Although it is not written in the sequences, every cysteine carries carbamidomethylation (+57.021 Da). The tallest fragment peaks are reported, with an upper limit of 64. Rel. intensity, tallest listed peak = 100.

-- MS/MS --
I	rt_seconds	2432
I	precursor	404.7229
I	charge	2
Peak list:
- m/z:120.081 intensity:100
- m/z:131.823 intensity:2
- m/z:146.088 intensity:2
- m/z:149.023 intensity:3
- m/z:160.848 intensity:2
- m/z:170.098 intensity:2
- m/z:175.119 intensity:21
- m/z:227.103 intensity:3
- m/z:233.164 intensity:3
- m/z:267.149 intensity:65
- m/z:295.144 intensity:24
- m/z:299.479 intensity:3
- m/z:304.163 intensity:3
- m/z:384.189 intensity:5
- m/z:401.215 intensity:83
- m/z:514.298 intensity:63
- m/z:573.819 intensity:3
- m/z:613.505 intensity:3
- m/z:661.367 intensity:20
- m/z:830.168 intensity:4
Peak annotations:
- y1 +R, 175.119
- y2 +Q(deam), 304.163
- y3 +P, 401.215
- y4 +I, 514.298
- y5 +F, 661.367
- b2 +FF, 295.144
- y3-17, 384.189
- a2, 267.149
- int PQ(deam), 227.103
- immonium F, 120.081
Shortlist:
#1 FFIPQ(deam)R (99%)
Theoretical neutral mass: 807.4279 Da | Bonds covered: 5 of 5 | Source protein: 17-beta-hydroxysteroid dehydrogenase 13 (HSD17B13, Q7Z5P4) | Organism: Homo sapiens | Measured neutral mass: 807.431 Da

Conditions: Origin (species): Homo sapiens. Protease: trypsin. Dissociation method: HCD.